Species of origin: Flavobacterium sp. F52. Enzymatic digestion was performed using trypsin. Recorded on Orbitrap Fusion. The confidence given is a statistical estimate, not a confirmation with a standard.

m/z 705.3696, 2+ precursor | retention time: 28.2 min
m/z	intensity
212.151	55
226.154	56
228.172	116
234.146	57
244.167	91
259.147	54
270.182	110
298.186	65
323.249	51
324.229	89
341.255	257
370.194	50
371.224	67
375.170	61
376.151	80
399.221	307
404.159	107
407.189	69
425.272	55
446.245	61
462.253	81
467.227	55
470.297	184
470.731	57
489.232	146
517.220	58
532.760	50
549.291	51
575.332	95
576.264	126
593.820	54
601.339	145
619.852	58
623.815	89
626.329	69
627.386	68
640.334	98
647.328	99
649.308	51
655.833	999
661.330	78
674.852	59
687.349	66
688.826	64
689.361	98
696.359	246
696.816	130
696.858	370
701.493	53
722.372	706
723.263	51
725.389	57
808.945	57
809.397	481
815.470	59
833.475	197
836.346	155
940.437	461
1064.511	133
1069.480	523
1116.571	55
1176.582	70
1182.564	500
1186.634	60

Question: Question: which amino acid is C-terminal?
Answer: That is lysine (K).

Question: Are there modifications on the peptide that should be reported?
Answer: Nope.

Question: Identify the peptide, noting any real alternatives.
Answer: VKLEMSPYDLSK
Certainty: 99%

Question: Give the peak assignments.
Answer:
228.172 b(2)
234.146 y(2)
323.249 b(3)-18
324.229 b(3)-17
341.255 b(3)
376.151 int PYD
462.253 y(4)
470.297 b(4)
470.731 y(8)^2
489.232 int PYDL
576.264 int PYDLS
601.339 b(5)
623.815 b(11)-17^2
647.328 y(11)-17^2
655.833 y(11)^2
696.359 precursor-18^2
696.858 precursor-17^2
722.372 y(6)
809.397 y(7)
940.437 y(8)
1069.480 y(9)
1176.582 b(10)
1182.564 y(10)

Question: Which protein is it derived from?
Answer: Translation initiation factor IF-1 (infA, A0AAI8CJC8, Flavobacterium columnare), residues 53 to 64; the same sequence is also encoded elsewhere (other genes: 1).

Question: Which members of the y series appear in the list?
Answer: y2, y4, y6, y7, y8, y9, y10 and y11.